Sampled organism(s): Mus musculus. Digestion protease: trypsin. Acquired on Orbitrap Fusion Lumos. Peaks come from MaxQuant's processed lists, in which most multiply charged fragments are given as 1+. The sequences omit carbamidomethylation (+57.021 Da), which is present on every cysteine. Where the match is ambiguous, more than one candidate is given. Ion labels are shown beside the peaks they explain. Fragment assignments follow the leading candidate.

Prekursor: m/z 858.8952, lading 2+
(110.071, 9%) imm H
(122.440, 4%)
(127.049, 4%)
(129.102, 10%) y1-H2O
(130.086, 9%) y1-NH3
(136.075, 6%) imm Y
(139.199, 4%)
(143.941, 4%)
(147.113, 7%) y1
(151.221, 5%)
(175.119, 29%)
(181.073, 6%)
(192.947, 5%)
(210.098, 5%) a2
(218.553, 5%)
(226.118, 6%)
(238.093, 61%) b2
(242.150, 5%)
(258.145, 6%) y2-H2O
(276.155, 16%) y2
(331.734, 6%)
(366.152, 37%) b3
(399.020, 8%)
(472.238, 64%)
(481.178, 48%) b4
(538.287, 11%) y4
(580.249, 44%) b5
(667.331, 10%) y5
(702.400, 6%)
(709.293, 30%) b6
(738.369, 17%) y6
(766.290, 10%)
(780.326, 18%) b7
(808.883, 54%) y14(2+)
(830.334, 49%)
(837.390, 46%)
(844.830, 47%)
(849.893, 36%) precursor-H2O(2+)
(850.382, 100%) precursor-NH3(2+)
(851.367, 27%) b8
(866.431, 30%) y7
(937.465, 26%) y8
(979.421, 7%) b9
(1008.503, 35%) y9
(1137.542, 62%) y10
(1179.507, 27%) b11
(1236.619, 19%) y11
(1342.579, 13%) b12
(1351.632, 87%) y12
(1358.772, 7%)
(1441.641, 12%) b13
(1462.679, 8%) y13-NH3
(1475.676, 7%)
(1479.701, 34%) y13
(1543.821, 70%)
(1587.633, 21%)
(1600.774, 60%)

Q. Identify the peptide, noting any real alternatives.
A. (carb)-GHQDVEAAQAEYVEK [0.85]

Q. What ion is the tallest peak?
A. m/z 850.382 represents precursor-NH3(2+), namely the whole peptide after loss of ammonia.

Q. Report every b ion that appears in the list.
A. b2, b3, b4, b5, b6, b7, b8, b9, b11, b12 and b13.

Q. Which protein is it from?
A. Propionyl-CoA carboxylase beta chain, mitochondrial (Pccb, Q99MN9), residues 477 to 491.

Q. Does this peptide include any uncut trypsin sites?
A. No site was missed.